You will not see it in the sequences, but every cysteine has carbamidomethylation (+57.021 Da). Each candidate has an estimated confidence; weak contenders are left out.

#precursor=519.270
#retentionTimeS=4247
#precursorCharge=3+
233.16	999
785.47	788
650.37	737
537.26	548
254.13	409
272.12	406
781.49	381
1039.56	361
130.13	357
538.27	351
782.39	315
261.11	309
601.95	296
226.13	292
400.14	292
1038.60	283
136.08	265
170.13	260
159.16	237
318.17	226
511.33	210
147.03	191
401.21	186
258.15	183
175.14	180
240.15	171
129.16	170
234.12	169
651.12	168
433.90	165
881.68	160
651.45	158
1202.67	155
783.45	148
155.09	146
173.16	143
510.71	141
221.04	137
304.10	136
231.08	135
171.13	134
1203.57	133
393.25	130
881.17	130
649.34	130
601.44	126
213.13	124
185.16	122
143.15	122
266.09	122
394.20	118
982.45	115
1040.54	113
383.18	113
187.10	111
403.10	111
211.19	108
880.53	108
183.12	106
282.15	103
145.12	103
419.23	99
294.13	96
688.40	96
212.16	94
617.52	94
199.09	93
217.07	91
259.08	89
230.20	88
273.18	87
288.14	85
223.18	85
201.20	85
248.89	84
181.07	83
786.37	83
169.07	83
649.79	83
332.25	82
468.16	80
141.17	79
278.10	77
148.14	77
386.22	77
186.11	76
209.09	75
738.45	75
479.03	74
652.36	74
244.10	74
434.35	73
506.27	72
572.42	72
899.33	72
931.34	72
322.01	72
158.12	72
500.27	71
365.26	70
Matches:
1) SGLPYGTVMLHQPR, 99%
Formula: C69H110N20O19S; Monoisotopic mass: 1554.7977 Da; Share of listed intensity explained: 27%; Backbone bonds with an ion: 11 of 13; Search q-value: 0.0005; Source protein: ATP-dependent Clp protease proteolytic subunit (AB1Y20_018959, A0AB34JR81); Position in protein: 164-177; Residues whose order the peaks leave open: S1-G2, G6-T7
Matched peaks: [(650.37, "y_5"), (537.26, "y_4"), (254.13, "y_2-H2O"), (272.12, "y_2"), (781.49, "y_6"), (400.14, "y_3"), (1038.60, "y_9"), (136.08, "immonium Y"), (258.15, "b_3"), (175.14, "y_1"), (240.15, "b_3-H2O"), (601.44, "y_10 2+"), (383.18, "y_3-NH3"), (880.53, "y_7"), (145.12, "b_2"), (230.20, "a_3"), (649.79, "y_11 2+"), (158.12, "y_1-NH3"), (500.27, "b_5-H2O")]

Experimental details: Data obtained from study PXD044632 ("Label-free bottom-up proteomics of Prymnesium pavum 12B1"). Material from Prymnesium parvum was analysed. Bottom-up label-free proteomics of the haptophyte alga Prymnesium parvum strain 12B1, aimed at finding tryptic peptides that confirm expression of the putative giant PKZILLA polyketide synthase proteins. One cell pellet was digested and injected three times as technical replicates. Experimental condition: strain: 12B1; material: lyophilized cell pellet; extract: tryptic peptides (urea/SDS lysate). Proteins were digested with trypsin. The fragmentation method was HCD, and the measurements were made on Orbitrap Fusion. Fragments were measured at unit resolution, so match them within 0.5 m/z.